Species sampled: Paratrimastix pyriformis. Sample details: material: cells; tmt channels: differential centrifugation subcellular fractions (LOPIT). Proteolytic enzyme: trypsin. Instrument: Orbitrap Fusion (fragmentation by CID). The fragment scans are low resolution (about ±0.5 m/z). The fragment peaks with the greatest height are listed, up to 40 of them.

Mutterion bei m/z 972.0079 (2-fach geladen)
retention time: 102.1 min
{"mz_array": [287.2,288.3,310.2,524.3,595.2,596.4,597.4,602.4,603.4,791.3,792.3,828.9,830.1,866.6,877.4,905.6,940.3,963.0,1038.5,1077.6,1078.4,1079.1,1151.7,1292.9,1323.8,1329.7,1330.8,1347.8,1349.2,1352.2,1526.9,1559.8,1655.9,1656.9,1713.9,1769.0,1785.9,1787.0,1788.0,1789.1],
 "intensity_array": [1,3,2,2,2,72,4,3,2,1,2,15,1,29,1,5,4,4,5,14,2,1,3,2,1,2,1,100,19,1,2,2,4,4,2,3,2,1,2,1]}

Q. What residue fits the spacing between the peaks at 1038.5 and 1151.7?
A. Difference 113.2, in line with leucine or isoleucine (L/I) (residue mass 113.1).

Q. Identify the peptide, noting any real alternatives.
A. (tmt)-GPPDPVLGDSQYAEIR (0.99)

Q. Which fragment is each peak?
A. y2 at 288.3 | y7 at 866.6 | y9 at 1038.5 | y10 at 1151.7 | y12 at 1347.8 | y14 at 1559.8 | y15(2+) at 828.9 | b1 at 287.2 | b4 at 596.4 | b7 at 905.6 | b9 at 1077.6 | b14 at 1655.9 | b15 at 1769.0 | y12-18 at 1329.7 | p-18(2+) at 963.0 | b4 M+1 at 597.4

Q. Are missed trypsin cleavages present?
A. None present.

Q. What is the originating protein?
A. ENTH domain-containing protein (PAPYR_2659, A0ABQ8UNU1), residues 90 to 105.

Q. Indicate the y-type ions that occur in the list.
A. y2, y7, y9, y10, y12, y14 and y15.

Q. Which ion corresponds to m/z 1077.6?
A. m/z: 1077.6 | Ion: b9 | Description: the first 9 residues (GPPDPVLGD), charge 1+